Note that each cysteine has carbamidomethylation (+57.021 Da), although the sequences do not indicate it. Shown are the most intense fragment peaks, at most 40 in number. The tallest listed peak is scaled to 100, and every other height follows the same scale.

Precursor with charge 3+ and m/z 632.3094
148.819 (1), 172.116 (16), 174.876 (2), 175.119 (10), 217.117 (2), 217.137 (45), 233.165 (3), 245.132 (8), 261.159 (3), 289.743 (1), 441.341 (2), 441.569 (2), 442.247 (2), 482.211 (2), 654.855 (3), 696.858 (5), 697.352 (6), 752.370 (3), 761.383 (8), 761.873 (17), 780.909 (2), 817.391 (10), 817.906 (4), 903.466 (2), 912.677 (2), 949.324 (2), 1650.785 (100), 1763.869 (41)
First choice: MLEEAFRDQMNELIR
Chance of being right: 90%
Chemical formula: C80H131N23O26S2; Matched intensity: 77%; Backbone bonds with an ion: 6 of 14; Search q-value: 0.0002; Source protein: RNA helicase (ddx-27, Q95XM9); Residues: 306-320; Organism: Caenorhabditis elegans; Observed mass: 1893.906 Da; Residues the ladder does not order: A5-D8, Q9-I14
Annotation:
175.12	y1
217.14	a2
245.13	b2
696.86	y11(2+)
752.37	y12-H2O(2+)
761.38	y12(2+)
817.39	y13-NH3(2+)
903.47	y7
1650.79	y13
1763.87	y14

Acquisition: The biological source of the sample is Caenorhabditis elegans. Conditions of this sample: material: whole worm lysate, RNA bait pulldown; time: gravid adult; medium: NGM plates with E. coli HB101. enzyme=trypsin. Instrument: Q Exactive. Multiply charged fragments may be listed at their singly charged m/z, since the data were charge-deconvoluted.